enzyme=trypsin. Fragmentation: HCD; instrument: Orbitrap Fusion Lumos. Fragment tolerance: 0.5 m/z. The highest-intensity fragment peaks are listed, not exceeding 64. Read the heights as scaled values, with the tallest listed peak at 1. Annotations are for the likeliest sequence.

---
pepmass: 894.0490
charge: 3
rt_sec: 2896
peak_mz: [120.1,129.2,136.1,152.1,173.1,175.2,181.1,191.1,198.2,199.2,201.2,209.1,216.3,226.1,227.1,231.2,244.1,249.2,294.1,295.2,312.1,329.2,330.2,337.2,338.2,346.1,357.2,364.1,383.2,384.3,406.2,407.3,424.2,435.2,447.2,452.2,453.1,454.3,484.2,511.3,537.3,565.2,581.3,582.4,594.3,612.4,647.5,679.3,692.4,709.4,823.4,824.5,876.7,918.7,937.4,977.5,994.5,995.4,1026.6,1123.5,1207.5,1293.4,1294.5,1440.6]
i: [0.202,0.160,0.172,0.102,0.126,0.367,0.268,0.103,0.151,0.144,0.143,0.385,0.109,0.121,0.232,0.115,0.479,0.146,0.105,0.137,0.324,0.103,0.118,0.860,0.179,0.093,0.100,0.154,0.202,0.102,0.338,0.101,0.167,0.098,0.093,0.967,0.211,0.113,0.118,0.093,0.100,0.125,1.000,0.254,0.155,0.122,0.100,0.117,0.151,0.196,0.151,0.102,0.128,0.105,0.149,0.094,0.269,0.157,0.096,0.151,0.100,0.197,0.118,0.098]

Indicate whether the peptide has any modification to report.
Yes. Reportable: cyclisation to pyroglutamate on the N-terminus, oxidation on M8 and oxidation on M13.

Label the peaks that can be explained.
175.2 [y1]; 312.1 [y2]; 383.2 [y3]; 484.2 [y4]; 581.3 [y5]; 709.4 [y6]; 823.4 [y7]; 937.4 [y8]; 994.5 [y9]; 1123.5 [y10]; 679.3 [y12²⁺]; 209.1 [b2]; 337.2 [b3]; 452.2 [b4]; 565.2 [b5]; 295.2 [y2-NH3]; 191.1 [b2-H2O]; 435.2 [b4-NH3]; 181.1 [a2]; 424.2 [a4 or y11³⁺]; 977.5 [b17-H2O²⁺ or y9-NH3]; 120.1 [imm F]; 453.1 [b4+i]; 582.4 [y5+i]; 824.5 [y7+i]; 995.4 [y9+i]

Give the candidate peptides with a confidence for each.
(-17.03)-QPQDIDTM(+15.99)FTFSM(+15.99)EGNNQPTAHR (prob. 99%)

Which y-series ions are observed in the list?
y1, y2, y3, y4, y5, y6, y7, y8, y9, y10 and y12.

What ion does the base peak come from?
Peak m/z 581.3 -> y5: the last 5 residues (PTAHR), charge 1+.

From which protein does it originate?
NADH-quinone oxidoreductase subunit G (nuoG, Q8XCX2), residues 726 to 748.